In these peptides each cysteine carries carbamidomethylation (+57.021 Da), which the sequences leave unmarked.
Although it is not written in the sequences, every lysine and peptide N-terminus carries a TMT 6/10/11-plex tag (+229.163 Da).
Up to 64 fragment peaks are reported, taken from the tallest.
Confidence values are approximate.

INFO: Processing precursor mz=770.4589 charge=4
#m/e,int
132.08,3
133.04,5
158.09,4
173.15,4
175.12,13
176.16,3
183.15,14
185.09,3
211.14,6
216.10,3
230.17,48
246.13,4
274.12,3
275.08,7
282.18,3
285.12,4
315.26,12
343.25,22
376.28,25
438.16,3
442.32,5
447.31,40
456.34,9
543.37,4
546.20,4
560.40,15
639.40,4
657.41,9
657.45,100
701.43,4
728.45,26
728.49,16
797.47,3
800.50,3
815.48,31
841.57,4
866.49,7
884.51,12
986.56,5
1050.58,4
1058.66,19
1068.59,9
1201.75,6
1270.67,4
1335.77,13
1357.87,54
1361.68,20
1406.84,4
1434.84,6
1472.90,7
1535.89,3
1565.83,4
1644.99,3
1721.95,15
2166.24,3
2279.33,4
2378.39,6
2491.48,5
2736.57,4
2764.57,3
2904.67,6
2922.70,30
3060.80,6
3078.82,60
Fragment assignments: 175.12 = y1 +R, 701.43 = y7, 800.50 = y8 +V, 1357.87 = y11 +SKL, 1472.90 = y12 +N(deam), 1644.99 = y14 +TA, 1068.59 = y18^2+, 2736.57 = y22, 343.25 = b1 +I, 442.32 = b2 +V, 1058.66 = b6, 1335.77 = b8 +YN, 1434.84 = b9 +V, 1535.89 = b10 +T, 1721.95 = b12 +AN(deam), 2166.24 = b14 +SK, 2279.33 = b15 +L, 2378.39 = b16 +V, 2491.48 = b17 +I, 158.09 = y1-NH3, 315.26 = a1, 1406.84 = a9, 3078.82 = prec, 657.45 = internal SKLV, 230.17 = tag ion
ID: IVSGKDYNVTAN(deam)SKLVIITAGAR
Match probability: 0.99
Modified residues: deamidation on N12
Elemental formula: C129[13C]12H239N32[15N]3O40
Intensity explained: 54%
Backbone bonds with an ion: 14 of 22
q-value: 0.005
Residues the ladder does not order: S3-K5, Y7-N8, S13-K14, I18-A22

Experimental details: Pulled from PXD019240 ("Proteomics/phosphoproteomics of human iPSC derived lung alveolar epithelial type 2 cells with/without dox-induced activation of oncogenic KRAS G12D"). The sample was sourced from Homo sapiens. Recorded for this sample: strain: iPSC line with NKX2-1 GFP and SFTPC tdTomato reporters; material: iPSC-derived alveolar epithelial type 2 cells; genotype: doxycycline-inducible KRAS G12D in AAVS1; extract: whole proteome; tmt mix: doxycycline vs vehicle. Peptides were generated by digestion with trypsin. Instrument for these spectra: Q Exactive HF-X. The peak lists were processed by MaxQuant, which moves fragments of known charge to their 1+ m/z.